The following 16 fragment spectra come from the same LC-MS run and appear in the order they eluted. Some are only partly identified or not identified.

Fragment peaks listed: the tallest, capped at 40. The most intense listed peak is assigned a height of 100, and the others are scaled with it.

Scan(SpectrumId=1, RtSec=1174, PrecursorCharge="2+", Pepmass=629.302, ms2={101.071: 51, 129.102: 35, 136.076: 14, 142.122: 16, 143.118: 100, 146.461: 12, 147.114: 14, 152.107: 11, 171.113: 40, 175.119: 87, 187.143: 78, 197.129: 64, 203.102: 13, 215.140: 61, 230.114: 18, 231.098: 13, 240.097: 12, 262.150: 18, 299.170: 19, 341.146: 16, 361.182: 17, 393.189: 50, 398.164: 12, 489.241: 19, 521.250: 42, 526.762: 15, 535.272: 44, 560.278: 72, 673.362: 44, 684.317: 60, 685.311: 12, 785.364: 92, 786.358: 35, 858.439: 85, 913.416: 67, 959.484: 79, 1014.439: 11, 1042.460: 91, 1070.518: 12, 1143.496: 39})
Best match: no reliable match
Observed mass: 1256.589 Da

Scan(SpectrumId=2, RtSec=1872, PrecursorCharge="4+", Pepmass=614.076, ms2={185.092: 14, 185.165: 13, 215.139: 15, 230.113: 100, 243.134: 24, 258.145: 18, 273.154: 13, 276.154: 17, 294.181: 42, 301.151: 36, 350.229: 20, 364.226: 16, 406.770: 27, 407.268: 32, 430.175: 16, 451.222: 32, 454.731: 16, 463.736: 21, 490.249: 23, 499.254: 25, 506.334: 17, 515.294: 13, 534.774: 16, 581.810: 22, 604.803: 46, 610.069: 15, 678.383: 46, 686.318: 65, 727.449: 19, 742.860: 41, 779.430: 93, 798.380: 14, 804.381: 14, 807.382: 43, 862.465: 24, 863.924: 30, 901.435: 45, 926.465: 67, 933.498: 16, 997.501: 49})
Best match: KGSNKLVIEIFADHPGQSGGAAEK (confidence 0.90)
Mods: none
Molecular formula: C107H173N31O35
Backbone bonds with an ion: 9 of 23
Species: Psylliodes chrysocephalus
Observed mass: 2452.275 Da
Fragment assignments: y2-H2O+ = 258.15, b3+ = 273.15, y2+ = 276.15, y7-H2O++ = 301.15, b7++ = 364.23, y10++ = 451.22, b5+ = 515.29, y14++ = 686.32, b7+ = 727.45, y15++ = 742.86, y16-H2O++ = 798.38, y9+ = 804.38, y16++ = 807.38, y17++ = 863.92, y10+ = 901.44

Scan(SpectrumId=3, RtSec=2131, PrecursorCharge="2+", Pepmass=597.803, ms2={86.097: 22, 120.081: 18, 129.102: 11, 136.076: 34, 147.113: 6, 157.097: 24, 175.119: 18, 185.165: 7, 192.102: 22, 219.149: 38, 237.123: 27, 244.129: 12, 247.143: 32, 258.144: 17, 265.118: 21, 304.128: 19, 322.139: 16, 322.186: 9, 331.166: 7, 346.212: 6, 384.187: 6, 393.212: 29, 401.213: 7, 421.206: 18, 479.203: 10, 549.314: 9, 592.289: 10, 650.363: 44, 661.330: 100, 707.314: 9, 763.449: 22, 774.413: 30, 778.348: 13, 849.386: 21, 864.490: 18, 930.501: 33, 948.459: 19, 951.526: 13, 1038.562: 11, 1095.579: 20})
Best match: FVVAADIGC[+57.0215]SR (confidence 0.98)
Mods: carbamidomethylation on C9
Molecular formula: C51H83N15O16S
Backbone bonds with an ion: 7 of 10
Species: Psylliodes chrysocephalus
Observed mass: 1193.591 Da
Fragment assignments: immonium L/I = 86.10, immonium F = 120.08, y1+ = 175.12, a2+ = 219.15, b2+ = 247.14, b3+ = 346.21, y4+ = 479.20, y5+ = 592.29, y6+ = 707.31, y7+ = 778.35, y8+ = 849.39, y9+ = 948.46

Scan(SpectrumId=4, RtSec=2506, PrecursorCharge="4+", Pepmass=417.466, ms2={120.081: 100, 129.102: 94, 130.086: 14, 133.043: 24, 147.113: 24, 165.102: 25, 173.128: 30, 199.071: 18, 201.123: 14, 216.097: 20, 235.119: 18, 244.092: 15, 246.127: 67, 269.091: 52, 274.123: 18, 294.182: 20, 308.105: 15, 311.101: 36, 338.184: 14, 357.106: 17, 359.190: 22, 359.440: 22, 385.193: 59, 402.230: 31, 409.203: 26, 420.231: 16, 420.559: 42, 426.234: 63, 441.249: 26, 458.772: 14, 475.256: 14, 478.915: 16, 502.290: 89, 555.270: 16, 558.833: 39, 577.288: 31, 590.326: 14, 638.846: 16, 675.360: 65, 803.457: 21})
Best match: NEFC[+57.0215]LSIKPHFFK (confidence 0.99)
Mods: carbamidomethylation on C4
Molecular formula: C79H115N19O19S
Backbone bonds with an ion: 10 of 12
Species: Psylliodes chrysocephalus
Observed mass: 1665.835 Da
Fragment assignments: immonium F = 120.08, y1-H2O+ = 129.10, y1-NH3+ = 130.09, immonium C(cam) = 133.04, y1+ = 147.11, int. LS-CO = 173.13, int. LS = 201.12, a2+ = 216.10, int. PH = 235.12, b2+ = 244.09, int. C[+57.0215]L-CO = 246.13, int. C[+57.0215]L = 274.12, y2+ = 294.18, int. FC[+57.0215] = 308.11, y5++ = 338.18, y6++ = 402.23, y10+++ = 426.23, y3+ = 441.25, y7++ = 458.77, y11+++ = 475.26, y8++ = 502.29, y9++ = 558.83, y10++ = 638.85, y5+ = 675.36, y6+ = 803.46

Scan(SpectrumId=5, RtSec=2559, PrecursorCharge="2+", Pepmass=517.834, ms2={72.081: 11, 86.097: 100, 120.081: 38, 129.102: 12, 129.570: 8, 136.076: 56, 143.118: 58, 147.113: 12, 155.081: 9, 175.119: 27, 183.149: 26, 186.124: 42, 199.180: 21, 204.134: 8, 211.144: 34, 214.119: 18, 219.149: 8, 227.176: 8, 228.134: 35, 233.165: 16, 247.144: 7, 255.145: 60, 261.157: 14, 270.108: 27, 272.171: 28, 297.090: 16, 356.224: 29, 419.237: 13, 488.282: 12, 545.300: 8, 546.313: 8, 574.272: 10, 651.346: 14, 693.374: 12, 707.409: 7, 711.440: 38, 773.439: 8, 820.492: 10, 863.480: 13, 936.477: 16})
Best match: LPIPPVTAVK (confidence 0.45)
Observed mass: 1033.653 Da
Fragment assignments: immonium V = 72.08, immonium L/I = 86.10, y1-H2O+ = 129.10, y1+ = 147.11, a2+ = 183.15, b2+ = 211.14, y7++ = 356.22, y7+ = 711.44

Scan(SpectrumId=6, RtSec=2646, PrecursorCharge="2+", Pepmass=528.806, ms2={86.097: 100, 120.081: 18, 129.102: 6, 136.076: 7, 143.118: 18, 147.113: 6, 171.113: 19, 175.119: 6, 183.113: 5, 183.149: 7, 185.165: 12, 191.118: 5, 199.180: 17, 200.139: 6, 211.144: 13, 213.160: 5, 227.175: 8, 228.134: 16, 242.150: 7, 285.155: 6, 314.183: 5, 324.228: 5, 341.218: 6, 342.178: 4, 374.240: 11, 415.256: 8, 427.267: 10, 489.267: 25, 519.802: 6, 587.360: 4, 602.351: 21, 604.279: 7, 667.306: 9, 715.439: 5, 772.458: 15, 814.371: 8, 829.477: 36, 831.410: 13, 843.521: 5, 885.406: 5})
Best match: NILQVNLDK (confidence 0.30) / NILNVNELK (confidence 0.20)
The fragments do not clearly separate these candidates.
Observed mass: 1055.597 Da
Fragment assignments, assuming the first: immonium L/I = 86.10, y1-H2O+ = 129.10, y1+ = 147.11, int. IL-CO = 199.18, a2+ = 200.14, int. IL = 227.18, b2+ = 228.13, b3+ = 341.22, int. QVN = 342.18, y4+ = 489.27, parent-H2O++ = 519.80, y7+ = 829.48
Likely co-fragmented peptide: GLAFSFEER/2 at m/z 528.26, with b2+ = 171.11, y1+ = 175.12, b3+ = 242.15, y5+ = 667.31, y6+ = 814.37, y7+ = 885.41

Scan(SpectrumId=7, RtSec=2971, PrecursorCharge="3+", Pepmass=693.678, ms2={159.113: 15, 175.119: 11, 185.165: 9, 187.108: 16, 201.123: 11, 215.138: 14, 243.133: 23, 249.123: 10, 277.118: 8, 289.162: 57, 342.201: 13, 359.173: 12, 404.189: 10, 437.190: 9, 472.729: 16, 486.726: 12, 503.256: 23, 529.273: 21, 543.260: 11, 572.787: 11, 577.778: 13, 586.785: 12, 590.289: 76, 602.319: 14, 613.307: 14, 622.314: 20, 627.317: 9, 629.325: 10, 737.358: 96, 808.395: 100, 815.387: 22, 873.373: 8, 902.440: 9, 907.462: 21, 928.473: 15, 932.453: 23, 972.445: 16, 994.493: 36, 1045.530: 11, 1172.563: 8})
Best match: FEDHTKDVLSVAFSVDNR (confidence 0.99)
Mods: none
Molecular formula: C91H139N25O31
Backbone bonds with an ion: 12 of 17
Species: Psylliodes chrysocephalus
Observed mass: 2078.012 Da
Fragment assignments: int. SV-CO = 159.11, y1+ = 175.12, int. SV = 187.11, int. LS = 201.12, a2+ = 249.12, b2+ = 277.12, y2+ = 289.16, y3+ = 404.19, b7++ = 437.19, b8++ = 486.73, y4+ = 503.26, b10-H2O++ = 577.78, b10++ = 586.79, y5+ = 590.29, b11-H2O++ = 627.32, y6+ = 737.36, y7+ = 808.40, b7+ = 873.37, y8+ = 907.46, b8+ = 972.45, y9+ = 994.49, b10+ = 1172.56

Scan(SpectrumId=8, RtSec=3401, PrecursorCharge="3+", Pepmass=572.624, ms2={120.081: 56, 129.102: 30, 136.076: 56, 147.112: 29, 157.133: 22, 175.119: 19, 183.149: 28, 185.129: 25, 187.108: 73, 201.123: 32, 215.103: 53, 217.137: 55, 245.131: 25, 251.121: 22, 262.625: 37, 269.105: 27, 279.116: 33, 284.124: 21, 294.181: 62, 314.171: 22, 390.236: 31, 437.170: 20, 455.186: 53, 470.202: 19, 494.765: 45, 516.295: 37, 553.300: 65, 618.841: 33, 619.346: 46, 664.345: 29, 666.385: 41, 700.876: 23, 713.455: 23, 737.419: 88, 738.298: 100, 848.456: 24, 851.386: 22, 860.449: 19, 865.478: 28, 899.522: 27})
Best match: HMWPADLQAIYGSVK (confidence 0.99)
Mods: none
Molecular formula: C79H118N20O21S
Backbone bonds with an ion: 9 of 14
Observed mass: 1714.850 Da
Fragment assignments: y1-H2O+ = 129.10, immonium Y = 136.08, y1+ = 147.11, int. AI-CO = 157.13, int. AI = 185.13, y4-NH3++ = 187.11, b2+ = 269.11, int. PAD = 284.12, y4+ = 390.24, b3-H2O+ = 437.17, b3+ = 455.19, int. WPAD = 470.20, y5+ = 553.30, y6+ = 666.39, y7+ = 737.42, b6+ = 738.30, y8-NH3+ = 848.46, b7+ = 851.39, y8+ = 865.48

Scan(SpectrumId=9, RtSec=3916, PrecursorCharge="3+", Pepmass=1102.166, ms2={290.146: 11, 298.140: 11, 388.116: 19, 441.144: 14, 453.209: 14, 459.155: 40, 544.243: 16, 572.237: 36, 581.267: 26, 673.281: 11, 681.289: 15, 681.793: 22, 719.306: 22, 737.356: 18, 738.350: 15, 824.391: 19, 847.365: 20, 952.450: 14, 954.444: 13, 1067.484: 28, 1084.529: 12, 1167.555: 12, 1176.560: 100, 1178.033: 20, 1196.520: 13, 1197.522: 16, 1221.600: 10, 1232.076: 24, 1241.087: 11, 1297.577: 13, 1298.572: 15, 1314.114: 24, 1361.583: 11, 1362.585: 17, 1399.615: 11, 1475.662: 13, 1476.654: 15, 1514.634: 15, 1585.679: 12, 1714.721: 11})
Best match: not identified
Observed mass: 3303.476 Da

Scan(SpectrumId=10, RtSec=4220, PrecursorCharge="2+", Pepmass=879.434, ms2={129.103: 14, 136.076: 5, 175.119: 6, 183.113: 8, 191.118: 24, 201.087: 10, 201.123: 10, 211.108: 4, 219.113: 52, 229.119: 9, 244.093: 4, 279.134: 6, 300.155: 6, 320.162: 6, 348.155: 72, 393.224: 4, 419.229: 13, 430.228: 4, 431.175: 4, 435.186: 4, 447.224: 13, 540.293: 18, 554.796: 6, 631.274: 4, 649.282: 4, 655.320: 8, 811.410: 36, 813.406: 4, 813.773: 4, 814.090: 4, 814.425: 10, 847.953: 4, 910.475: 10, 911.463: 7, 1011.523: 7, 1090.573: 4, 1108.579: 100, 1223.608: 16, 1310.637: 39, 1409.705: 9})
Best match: no reliable match
Observed mass: 1756.853 Da

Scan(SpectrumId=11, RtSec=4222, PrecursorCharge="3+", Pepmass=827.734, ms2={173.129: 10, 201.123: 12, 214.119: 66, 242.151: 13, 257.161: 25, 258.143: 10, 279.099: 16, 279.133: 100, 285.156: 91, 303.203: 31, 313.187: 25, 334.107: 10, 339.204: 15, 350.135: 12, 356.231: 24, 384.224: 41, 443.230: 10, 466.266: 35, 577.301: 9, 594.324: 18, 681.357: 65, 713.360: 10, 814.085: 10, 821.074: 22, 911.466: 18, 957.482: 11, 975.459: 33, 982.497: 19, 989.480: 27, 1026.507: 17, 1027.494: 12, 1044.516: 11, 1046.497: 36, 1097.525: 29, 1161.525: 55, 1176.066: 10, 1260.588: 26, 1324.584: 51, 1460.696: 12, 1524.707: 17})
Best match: AAAAVGQSGLMSLYDAM[+15.9949]FSQYGVK (confidence 0.99)
Mods: oxidation on M17
Molecular formula: C109H169N27O35S2
Backbone bonds with an ion: 14 of 23
Species: Psylliodes chrysocephalus
Observed mass: 2480.180 Da
Fragment assignments: int. SL-CO = 173.13, int. SL = 201.12, b3+ = 214.12, int. AAV = 242.15, a4+ = 257.16, int. SGL = 258.14, int. YD = 279.10, b4+ = 285.16, y3+ = 303.20, int. AAAV = 313.19, int. DAM[+15.9949] = 334.11, int. YDA = 350.14, a5+ = 356.23, b5+ = 384.22, y4+ = 466.27, y5-NH3+ = 577.30, y5+ = 594.32, y6+ = 681.36, b9+ = 713.36, y8-CH4SO+ = 911.47, b11+ = 957.48, y8+ = 975.46, y9-CH4SO+ = 982.50, b12-H2O+ = 1026.51, b12-NH3+ = 1027.49, b12+ = 1044.52, y9+ = 1046.50, y10-CH4SO+ = 1097.53, y10+ = 1161.53, y11-CH4SO+ = 1260.59, y11+ = 1324.58, y13-CH4SO+ = 1460.70, y13+ = 1524.71

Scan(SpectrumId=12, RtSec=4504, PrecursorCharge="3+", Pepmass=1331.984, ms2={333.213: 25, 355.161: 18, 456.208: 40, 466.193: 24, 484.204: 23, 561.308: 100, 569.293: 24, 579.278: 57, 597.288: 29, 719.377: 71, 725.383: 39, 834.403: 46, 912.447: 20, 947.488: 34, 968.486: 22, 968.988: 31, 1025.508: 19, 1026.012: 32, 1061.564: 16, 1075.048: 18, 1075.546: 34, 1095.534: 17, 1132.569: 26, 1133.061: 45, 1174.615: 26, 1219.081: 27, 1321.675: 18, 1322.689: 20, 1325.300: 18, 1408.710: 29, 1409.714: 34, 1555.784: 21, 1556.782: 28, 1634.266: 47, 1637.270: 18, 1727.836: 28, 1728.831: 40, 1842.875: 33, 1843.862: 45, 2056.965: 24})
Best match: unidentified
Observed mass: 3992.930 Da

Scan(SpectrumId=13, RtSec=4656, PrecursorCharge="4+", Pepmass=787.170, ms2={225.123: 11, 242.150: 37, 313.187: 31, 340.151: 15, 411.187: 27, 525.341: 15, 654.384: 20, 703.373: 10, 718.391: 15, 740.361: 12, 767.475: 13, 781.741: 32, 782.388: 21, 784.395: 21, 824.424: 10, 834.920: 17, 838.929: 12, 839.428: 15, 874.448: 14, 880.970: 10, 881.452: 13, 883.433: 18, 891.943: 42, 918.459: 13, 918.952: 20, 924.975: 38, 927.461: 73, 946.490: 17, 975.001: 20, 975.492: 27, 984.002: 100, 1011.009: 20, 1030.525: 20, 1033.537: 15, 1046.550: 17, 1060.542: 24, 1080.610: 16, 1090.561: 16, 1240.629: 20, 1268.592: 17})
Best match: LQALVELAQNVLANTAQQGHTEINETLAR (confidence 0.99)
Mods: none
Molecular formula: C134H225N41O46
Backbone bonds with an ion: 15 of 28
Species: Psylliodes chrysocephalus
Observed mass: 3144.651 Da
Fragment assignments: b2-NH3+ = 225.12, b2+ = 242.15, b3+ = 313.19, b5+ = 525.34, b6+ = 654.38, y6+ = 703.37, y13-NH3++ = 740.36, b7+ = 767.48, y14++ = 784.40, y15++ = 834.92, y24+++ = 874.45, y16-NH3++ = 883.43, y16++ = 891.94, y17-H2O++ = 918.46, y17-NH3++ = 918.95, y17++ = 927.46, y18-H2O++ = 975.00, y18-NH3++ = 975.49, y18++ = 984.00, y19++ = 1033.54, y9+ = 1046.55, b10+ = 1080.61, y20++ = 1090.56, y11+ = 1240.63

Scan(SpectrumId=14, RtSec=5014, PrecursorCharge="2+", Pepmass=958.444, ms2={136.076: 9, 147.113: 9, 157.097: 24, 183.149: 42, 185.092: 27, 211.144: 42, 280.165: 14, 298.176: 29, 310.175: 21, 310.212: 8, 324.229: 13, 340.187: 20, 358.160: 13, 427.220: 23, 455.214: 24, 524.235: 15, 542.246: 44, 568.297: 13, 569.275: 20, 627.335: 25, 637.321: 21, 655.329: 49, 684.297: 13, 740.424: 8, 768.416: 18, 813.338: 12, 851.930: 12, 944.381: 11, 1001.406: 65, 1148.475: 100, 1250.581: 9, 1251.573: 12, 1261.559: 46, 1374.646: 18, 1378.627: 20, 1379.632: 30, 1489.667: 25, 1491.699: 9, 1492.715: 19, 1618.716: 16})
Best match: SPLEDLIFGMEDC[+57.0215]VYK (confidence 0.99)
Mods: carbamidomethylation on C13
Molecular formula: C85H130N18O28S2
Backbone bonds with an ion: 13 of 15
Species: Psylliodes chrysocephalus
Observed mass: 1914.873 Da
Fragment assignments: immonium Y = 136.08, y1+ = 147.11, a2+ = 157.10, int. PL-CO = 183.15, b2+ = 185.09, int. PL = 211.14, b3-H2O+ = 280.17, b3+ = 298.18, y2+ = 310.18, int. PLE = 340.19, int. LED = 358.16, b4+ = 427.22, int. PLED = 455.21, b5-H2O+ = 524.24, b5+ = 542.25, int. PLEDL = 568.30, y4+ = 569.28, a6+ = 627.34, b6-H2O+ = 637.32, b6+ = 655.33, y5+ = 684.30, a7+ = 740.42, b7+ = 768.42, y6+ = 813.34, y7+ = 944.38, y8+ = 1001.41, y9+ = 1148.48, y10+ = 1261.56, y11+ = 1374.65, y12+ = 1489.67, y13+ = 1618.72

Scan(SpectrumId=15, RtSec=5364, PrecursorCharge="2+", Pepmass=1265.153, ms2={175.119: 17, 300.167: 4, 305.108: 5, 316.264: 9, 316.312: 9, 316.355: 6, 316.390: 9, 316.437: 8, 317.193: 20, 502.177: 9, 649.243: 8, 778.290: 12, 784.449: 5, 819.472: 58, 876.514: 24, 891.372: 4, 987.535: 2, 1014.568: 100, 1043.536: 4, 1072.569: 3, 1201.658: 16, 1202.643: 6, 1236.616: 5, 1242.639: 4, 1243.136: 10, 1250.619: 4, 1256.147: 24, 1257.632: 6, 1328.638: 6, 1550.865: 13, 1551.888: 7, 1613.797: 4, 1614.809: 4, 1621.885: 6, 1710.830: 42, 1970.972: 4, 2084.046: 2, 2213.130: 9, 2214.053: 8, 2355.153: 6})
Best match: [-17.0265]-QSTSDFEIAPLRPLGDFILEAAR (confidence 0.99)
Mods: cyclisation to pyroglutamate on the N-terminus
Molecular formula: C114H177N29O36
Backbone bonds with an ion: 11 of 22
Species: Psylliodes chrysocephalus
Observed mass: 2528.291 Da
Fragment assignments: y1+ = 175.12, y3-NH3+ = 300.17, y3+ = 317.19, b5+ = 502.18, b6+ = 649.24, b7+ = 778.29, y14++ = 784.45, y7+ = 819.47, y16++ = 876.51, b8+ = 891.37, y18++ = 1014.57, y11+ = 1201.66, parent-H2O++ = 1256.15, b12+ = 1328.64, y14-NH3+ = 1550.87, y15-NH3+ = 1621.89, b16+ = 1710.83, b18+ = 1970.97, b19+ = 2084.05, b20+ = 2213.13

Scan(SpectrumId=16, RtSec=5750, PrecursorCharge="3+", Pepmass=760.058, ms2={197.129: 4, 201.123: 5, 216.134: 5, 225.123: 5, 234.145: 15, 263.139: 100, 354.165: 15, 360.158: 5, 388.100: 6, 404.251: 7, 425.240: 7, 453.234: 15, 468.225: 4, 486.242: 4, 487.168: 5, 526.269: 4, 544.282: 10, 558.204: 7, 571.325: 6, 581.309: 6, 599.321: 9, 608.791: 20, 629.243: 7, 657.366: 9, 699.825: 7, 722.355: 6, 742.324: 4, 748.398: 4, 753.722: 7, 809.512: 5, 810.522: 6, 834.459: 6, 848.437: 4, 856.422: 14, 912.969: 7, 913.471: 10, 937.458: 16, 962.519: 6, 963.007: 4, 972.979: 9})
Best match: none found
Observed mass: 2277.152 Da

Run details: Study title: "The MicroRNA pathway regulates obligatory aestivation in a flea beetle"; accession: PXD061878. Species of origin: Psylliodes chrysocephalus. Conditions of this sample: material: whole body, adult females (pool of 4). The protease here was trypsin. Fragmentation was carried out by HCD, with Q Exactive as the instrument.